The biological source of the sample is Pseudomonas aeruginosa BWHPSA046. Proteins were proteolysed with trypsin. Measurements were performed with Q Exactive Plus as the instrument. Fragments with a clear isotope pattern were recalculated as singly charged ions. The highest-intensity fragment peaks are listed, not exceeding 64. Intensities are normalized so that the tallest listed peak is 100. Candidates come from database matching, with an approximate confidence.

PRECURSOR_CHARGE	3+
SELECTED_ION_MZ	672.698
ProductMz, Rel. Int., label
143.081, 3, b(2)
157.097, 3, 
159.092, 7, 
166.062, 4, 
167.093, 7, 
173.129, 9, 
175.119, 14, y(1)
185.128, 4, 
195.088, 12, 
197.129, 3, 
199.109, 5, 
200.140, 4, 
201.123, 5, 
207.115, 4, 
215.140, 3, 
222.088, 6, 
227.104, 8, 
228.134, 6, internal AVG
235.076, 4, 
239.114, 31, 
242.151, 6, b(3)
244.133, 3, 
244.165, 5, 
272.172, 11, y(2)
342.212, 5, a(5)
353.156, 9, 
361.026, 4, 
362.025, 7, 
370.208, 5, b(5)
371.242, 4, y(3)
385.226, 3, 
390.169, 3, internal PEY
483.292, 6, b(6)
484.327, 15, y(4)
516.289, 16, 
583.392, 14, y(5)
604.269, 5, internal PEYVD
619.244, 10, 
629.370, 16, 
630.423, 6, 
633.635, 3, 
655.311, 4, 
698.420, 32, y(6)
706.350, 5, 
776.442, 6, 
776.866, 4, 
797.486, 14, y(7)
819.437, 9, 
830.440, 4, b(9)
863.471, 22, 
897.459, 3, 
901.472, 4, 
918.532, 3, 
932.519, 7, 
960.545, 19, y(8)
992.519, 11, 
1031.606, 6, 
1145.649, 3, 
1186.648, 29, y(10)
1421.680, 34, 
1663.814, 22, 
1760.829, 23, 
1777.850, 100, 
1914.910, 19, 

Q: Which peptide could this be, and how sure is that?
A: AAVGALISM(ox)PEYVDVIVPR 0.99